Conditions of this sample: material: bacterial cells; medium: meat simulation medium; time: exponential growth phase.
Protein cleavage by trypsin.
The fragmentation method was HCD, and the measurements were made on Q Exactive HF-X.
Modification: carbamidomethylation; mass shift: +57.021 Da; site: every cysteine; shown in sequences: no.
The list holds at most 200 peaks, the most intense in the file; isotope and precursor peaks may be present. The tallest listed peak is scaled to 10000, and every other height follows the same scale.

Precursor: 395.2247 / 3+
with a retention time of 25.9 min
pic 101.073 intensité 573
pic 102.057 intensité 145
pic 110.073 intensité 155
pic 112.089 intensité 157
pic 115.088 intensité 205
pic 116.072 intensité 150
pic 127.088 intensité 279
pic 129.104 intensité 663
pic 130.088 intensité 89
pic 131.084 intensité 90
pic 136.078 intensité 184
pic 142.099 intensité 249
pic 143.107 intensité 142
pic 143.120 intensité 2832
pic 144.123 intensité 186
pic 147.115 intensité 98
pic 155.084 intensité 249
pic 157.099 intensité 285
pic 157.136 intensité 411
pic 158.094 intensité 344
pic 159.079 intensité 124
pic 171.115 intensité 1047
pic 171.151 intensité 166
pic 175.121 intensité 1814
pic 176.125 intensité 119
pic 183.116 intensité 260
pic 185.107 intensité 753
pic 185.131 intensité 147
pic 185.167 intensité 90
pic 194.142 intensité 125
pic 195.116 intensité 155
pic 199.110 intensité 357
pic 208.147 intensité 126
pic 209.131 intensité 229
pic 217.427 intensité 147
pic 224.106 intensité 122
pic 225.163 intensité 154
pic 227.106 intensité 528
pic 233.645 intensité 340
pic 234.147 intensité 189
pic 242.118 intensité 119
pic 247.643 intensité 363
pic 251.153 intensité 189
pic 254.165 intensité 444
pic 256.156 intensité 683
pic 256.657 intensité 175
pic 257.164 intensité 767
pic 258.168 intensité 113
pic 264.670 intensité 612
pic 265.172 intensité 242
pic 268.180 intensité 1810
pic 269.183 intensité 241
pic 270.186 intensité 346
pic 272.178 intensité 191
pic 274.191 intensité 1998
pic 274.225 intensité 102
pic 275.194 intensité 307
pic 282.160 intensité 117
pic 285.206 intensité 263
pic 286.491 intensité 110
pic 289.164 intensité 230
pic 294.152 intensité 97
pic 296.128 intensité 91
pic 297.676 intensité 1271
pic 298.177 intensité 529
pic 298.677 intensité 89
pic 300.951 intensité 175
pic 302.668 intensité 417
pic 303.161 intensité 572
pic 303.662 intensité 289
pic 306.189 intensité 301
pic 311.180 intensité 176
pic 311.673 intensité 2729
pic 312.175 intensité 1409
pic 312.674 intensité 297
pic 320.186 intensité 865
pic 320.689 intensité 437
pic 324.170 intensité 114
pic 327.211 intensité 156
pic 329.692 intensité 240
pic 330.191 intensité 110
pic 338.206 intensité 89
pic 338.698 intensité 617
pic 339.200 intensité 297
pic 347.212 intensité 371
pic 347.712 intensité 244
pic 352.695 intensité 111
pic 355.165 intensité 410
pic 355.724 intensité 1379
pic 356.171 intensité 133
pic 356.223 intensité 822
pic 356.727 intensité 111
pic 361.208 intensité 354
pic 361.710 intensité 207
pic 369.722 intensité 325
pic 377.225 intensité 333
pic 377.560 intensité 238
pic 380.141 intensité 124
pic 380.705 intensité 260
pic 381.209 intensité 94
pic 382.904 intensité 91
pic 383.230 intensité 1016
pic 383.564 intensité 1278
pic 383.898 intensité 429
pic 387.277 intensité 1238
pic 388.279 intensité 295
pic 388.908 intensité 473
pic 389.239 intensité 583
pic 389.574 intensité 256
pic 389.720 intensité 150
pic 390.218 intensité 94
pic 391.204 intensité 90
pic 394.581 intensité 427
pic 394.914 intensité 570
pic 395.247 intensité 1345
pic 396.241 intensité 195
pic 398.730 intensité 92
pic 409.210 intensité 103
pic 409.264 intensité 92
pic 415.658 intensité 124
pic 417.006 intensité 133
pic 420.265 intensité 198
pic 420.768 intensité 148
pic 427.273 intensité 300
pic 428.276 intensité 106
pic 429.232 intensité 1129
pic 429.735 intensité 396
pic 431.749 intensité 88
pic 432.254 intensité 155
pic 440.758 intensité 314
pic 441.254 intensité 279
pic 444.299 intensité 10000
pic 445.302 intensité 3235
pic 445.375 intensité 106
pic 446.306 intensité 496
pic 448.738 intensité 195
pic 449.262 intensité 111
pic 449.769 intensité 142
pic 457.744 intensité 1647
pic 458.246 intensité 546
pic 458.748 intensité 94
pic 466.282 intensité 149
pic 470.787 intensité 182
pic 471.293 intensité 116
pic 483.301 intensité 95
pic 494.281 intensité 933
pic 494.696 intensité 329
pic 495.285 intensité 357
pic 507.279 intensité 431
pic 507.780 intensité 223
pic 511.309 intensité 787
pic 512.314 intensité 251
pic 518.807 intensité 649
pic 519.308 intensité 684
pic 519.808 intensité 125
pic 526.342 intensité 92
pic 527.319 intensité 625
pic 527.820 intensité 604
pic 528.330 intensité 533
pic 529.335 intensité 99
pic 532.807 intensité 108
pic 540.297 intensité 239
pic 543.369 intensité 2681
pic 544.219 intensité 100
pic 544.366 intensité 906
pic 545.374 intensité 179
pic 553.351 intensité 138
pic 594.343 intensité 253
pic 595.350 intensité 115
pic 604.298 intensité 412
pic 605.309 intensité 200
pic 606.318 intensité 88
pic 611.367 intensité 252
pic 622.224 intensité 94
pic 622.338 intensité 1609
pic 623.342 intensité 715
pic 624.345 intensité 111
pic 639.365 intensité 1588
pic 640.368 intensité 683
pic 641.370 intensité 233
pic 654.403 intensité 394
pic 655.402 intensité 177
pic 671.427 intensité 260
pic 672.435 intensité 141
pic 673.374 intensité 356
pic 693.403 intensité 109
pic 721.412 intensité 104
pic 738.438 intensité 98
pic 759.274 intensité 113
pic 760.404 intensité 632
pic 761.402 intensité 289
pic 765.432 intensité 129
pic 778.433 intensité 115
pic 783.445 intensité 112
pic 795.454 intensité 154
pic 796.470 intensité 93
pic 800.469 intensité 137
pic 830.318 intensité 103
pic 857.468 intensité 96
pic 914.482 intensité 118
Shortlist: {"GIVGPSEGSKPR": "confident, 99%"}
Modified residues: none | Molecular formula: C50H86N16O17 | Intensity explained: 15% | Bonds covered: 7 of 11 | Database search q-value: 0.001 | Measured neutral mass: 1182.652 Da
Peaks accounted for: 143.12 a2 | 175.12 y1 | 457.74 y9^2 | 429.23 y8^2 | 171.12 b2 | 760.40 y7 | 458.25 y9^2 isotope | 254.17 y2-H2O | 507.28 y10^2 | 429.74 y8^2 isotope | 673.37 y6 | 270.19 b3 | 158.09 y1-NH3 | 761.40 y7 isotope | 380.71 y7^2 | 507.78 y10^2 isotope | 448.74 y9-H2O^2 | 272.18 y2 | 144.12 a2 isotope | 112.09 immonium R-NH3 | 102.06 immonium E | 176.13 y1 isotope | 914.48 y9 | 458.75 y9^2 2nd isotope | 381.21 y7^2 isotope
Probably co-isolated: KRPEQVGIVR (3+), giving 274.19 y2 | 285.21 b2 | 387.28 y3 | 444.30 y4 | 511.31 b4 | 543.37 y5 | 639.37 b5 | 671.43 y6 | 738.44 b6 | 795.45 b7 | 800.47 y7